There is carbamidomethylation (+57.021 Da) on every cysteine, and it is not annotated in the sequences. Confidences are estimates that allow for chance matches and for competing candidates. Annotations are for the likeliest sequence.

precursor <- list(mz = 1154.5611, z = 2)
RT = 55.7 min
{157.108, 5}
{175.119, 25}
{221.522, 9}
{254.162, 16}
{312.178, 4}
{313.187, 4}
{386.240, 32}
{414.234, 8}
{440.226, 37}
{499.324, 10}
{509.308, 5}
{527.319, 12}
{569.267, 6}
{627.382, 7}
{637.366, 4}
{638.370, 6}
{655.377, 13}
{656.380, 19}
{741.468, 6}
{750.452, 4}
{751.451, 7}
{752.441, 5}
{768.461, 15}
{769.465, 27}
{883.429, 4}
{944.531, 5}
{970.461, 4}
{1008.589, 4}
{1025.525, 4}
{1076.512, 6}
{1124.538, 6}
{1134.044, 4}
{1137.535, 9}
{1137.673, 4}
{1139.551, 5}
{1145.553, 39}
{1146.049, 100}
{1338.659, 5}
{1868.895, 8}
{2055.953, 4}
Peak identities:
| m/z | ion |
|---|---|
| 175.119 | y1 |
| 312.178 | y2 |
| 1025.525 | y8 |
| 1338.659 | y11 |
| 1868.895 | y16 |
| 1076.512 | y19++ |
| 254.162 | b2 |
| 440.226 | b4 |
| 569.267 | b5 |
| 883.429 | b8 |
| 970.461 | b9 |
| 157.108 | y1-H2O |
| 1145.553 | prec-H2O++ |
| 1146.049 | prec-NH3++ |
ID: RPADESNLSPSEVVQWSNHR (0.90)
Formula: C97H150N32O34 | Matched intensity: 53% | Cleavages seen: 9 of 19 | Protein match: Liprin-beta-2 (PPFIBP2, Q8ND30)

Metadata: Sampled organism(s): Homo sapiens. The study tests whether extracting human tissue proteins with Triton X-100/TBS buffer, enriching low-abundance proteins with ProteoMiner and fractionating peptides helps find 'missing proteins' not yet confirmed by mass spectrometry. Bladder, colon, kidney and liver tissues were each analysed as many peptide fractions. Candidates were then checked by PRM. Recorded for this sample: material: bladder tissue; method: LC-MS/MS, Q Exactive HF. Digested with trypsin. Ions fragmented via HCD.